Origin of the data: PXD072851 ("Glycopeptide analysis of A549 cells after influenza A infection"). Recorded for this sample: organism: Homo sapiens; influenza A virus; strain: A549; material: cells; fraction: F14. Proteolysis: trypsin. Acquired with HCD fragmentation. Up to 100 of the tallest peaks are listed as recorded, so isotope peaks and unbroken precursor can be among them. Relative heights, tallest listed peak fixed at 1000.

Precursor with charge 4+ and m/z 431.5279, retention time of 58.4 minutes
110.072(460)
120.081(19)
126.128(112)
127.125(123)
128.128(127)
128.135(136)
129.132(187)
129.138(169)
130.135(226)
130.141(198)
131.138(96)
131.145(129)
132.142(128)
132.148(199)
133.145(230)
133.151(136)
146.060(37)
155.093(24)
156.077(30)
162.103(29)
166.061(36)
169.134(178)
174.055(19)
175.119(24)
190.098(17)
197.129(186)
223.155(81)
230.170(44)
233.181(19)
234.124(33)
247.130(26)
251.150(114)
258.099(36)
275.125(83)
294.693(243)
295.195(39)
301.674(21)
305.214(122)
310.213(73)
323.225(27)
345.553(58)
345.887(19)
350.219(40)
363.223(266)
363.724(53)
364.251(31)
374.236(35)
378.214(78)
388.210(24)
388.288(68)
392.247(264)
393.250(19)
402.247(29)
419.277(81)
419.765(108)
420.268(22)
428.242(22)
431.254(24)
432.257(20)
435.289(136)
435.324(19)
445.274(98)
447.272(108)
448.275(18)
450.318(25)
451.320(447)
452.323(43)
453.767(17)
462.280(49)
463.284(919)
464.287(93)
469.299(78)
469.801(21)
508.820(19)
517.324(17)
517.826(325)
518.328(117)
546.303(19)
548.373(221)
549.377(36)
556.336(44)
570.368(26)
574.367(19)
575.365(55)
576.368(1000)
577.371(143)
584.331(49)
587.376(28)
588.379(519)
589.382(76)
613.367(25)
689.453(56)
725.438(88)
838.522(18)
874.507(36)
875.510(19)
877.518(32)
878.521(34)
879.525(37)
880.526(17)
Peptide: (+304.21)-SALLPVLHHK(+304.21)
Assignment confidence: 99%
Also possible: none close
Mods: a TMTpro tag on the N-terminus and a TMTpro tag on K10
Molecular formula: C68[13C]14H137N17[15N]4O18
Matched intensity: 88%
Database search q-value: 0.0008
Species: Homo sapiens
Residues the ladder does not order: none
Peak assignments: 110.072 = imm H; 126.128 = reporter ion; 127.125 = reporter ion; 128.128 = reporter ion; 128.135 = reporter ion; 129.132 = reporter ion; 129.138 = reporter ion; 130.135 = reporter ion; 130.141 = reporter ion; 131.138 = reporter ion; 131.145 = reporter ion; 132.142 = reporter ion; 132.148 = reporter ion; 133.145 = reporter ion; 133.151 = reporter ion; 169.134 = internal PV-CO; 197.129 = internal PV; 223.155 = internal LH-CO; 247.130 = internal HH-CO; 251.150 = internal LH; 275.125 = internal HH; 294.693 = y2++; 295.195 = y2++ iso1; 305.214 = whole tag; 310.213 = internal LPV; 345.553 = y6+++; 345.887 = y6+++ iso1; 350.219 = internal VLH; 363.223 = y3++; 363.724 = y3++ iso1; 364.251 = a1+; 388.210 = internal LHH; 392.247 = b1+; 393.250 = b1+ iso1; 419.765 = y4++; 420.268 = y4++ iso1; 435.289 = a2+; 445.274 = b2-H2O+; 447.272 = internal PVLH; 448.275 = internal PVLH iso1; 451.320 = y1+; 452.323 = y1+ iso1; 463.284 = b2+; 464.287 = b2+ iso1; 469.299 = y5++; 469.801 = y5++ iso1; 517.826 = y6++; 518.328 = y6++ iso1; 548.373 = a3+; 549.377 = a3+ iso1; 570.368 = y2-H2O+; 574.367 = y7++; 576.368 = b3+; 577.371 = b3+ iso1; 584.331 = internal PVLHH; 588.379 = y2+; 589.382 = y2+ iso1; 689.453 = b4+; 725.438 = y3+; 838.522 = y4+